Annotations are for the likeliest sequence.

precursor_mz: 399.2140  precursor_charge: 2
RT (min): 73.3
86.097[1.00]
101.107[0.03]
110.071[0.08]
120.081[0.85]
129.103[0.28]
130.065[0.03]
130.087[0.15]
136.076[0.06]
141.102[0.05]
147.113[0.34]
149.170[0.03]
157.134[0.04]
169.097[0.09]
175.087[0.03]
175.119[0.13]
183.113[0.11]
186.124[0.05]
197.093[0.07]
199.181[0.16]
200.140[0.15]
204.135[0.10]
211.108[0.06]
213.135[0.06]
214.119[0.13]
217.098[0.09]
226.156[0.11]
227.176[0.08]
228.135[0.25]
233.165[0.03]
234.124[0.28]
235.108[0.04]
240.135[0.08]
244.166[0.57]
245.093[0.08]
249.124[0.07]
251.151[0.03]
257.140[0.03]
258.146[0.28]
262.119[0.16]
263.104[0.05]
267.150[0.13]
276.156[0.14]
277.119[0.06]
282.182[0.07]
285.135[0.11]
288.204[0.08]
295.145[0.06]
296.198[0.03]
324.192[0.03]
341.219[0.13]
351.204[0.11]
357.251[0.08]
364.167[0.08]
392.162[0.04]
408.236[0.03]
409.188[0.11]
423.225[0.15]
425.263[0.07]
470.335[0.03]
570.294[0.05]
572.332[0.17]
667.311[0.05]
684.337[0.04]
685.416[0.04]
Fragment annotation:
* 147.113 = y1
* 204.135 = y2
* 351.204 = y3
* 263.104 = b2
* 129.103 = y1-H2O
* 130.087 = y1-NH3
* 186.124 = y2-H2O
* 245.093 = b2-H2O
* 235.108 = a2
* 86.097 = immonium L/I
* 101.107 = immonium K
* 120.081 = immonium F
Ranking:
  FDAIFGK | 95%
Mods: none; Calculated mass: 796.4119 Da; Mass error: +1.9 ppm; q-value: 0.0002; From protein: Phosphoenolpyruvate carboxykinase (ATP) (pckA, Q8REI2); Protein's organism: Fusobacterium nucleatum; Order not fixed by the main ion series: F1-D2, A3-I4

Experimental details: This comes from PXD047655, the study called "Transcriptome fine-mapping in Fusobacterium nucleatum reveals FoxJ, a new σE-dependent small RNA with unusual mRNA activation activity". The analysed material came from Fusobacterium nucleatum subsp. nucleatum ATCC 23726. Conditions of this sample: strain: ATCC 23726; material: cells; genome: NZ_CP028109.1. The peptides result from digestion with trypsin. Tandem mass spectra were obtained on Orbitrap Fusion by means of HCD fragmentation.